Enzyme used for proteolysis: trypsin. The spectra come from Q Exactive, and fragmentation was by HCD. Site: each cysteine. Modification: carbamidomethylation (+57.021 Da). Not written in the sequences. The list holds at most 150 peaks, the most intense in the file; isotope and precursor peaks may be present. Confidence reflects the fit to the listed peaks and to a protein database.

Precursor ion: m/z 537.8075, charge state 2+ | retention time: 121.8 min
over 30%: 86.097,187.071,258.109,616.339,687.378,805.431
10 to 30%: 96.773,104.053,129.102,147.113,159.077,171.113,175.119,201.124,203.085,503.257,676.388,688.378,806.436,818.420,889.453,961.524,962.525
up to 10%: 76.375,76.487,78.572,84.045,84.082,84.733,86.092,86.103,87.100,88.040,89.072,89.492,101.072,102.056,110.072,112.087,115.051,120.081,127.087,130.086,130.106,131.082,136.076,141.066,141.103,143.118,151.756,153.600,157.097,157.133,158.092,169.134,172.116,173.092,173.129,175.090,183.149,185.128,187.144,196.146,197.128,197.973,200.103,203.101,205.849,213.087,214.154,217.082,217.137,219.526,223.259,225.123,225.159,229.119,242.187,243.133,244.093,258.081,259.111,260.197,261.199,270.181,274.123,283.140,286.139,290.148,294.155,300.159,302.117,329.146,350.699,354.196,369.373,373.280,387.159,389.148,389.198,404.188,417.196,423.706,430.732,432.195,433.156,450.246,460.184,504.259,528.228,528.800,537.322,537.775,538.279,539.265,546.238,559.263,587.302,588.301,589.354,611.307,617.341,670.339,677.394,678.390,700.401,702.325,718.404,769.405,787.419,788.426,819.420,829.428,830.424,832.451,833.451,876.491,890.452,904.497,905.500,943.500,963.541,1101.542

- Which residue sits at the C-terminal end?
  Lysine, written K.

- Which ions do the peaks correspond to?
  [(147.11, "y1"), (260.20, "y2"), (373.28, "y3"), (589.35, "y5"), (676.39, "y6"), (805.43, "y7"), (904.50, "y8"), (961.52, "y9"), (171.11, "b2"), (270.18, "b3"), (702.33, "b7"), (129.10, "y1-H2O"), (130.09, "y1-NH3"), (787.42, "y7-H2O"), (943.50, "y9-H2O"), (143.12, "a2"), (242.19, "a3"), (528.80, "parent-H2O^2"), (286.14, "int. GVE"), (417.20, "int. SSEI"), (433.16, "int. ESSE"), (84.05, "imm. E-H2O"), (84.08, "imm. K-NH3"), (86.10, "imm. L/I"), (102.06, "imm. E"), (87.10, "imm. L/I iso1"), (130.11, "y1-H2O iso1"), (172.12, "b2 iso1"), (261.20, "y2 iso1"), (677.39, "y6 iso1"), (788.43, "y7-H2O iso1"), (806.44, "y7 iso1"), (905.50, "y8 iso1"), (962.53, "y9 iso1")]

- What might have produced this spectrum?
  LGVESSEIIK
How sure: 99%

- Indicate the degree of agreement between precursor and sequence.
  Using the theoretical m/z of 537.8057, one obtains an error of +3.4 ppm.

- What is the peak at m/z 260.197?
  The peak at m/z 260.197 is assigned to y2, which represents the last 2 residues (IK), charge 1+.